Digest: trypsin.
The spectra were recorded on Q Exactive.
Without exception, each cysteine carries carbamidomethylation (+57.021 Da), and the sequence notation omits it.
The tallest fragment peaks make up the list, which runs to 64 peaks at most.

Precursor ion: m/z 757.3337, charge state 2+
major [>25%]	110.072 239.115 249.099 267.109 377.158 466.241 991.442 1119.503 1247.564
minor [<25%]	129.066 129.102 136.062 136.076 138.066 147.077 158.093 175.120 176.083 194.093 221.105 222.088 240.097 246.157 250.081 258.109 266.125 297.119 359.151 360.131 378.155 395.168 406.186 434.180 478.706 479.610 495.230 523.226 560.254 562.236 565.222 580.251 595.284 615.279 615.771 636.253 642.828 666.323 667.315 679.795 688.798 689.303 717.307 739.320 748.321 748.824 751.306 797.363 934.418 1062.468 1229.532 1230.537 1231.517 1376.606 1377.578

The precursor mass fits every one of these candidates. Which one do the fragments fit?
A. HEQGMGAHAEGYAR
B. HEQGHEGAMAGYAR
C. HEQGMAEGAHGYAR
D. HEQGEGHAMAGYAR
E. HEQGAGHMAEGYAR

Chosen: E (HEQGAGHMAEGYAR). A count of matched b and y ions gives 13 for A, 11 for B, 11 for C, 11 for D and 20 for E.

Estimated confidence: very high
Fragment annotation: 110.072 = imm H, 129.066 = GA internal, 136.076 = imm Y, 158.093 = y1-17, 175.120 = y1, 239.115 = a2, 240.097 = EQ-18 internal, 246.157 = y2, 249.099 = b2-18, 258.109 = EQ internal, 266.125 = AGH internal, 267.109 = b2, 359.151 = b7(2+), 377.158 = b3-18, 395.168 = b3, 434.180 = b4-18, 466.241 = y4, 495.230 = a5, 523.226 = b5, 560.254 = y11(2+), 562.236 = b6-18, 580.251 = b6, 595.284 = y5, 615.279 = y12-18(2+), 615.771 = y12-17(2+), 666.323 = y6, 679.795 = y13-18(2+), 688.798 = y13(2+), 689.303 = y13(2+) iso1, 717.307 = b7, 748.321 = prec-18(2+), 748.824 = prec-17(2+), 797.363 = y7, 934.418 = y8, 991.442 = y9, 1062.468 = y10, 1119.503 = y11, 1229.532 = y12-18, 1230.537 = y12-17, 1247.564 = y12, 1376.606 = y13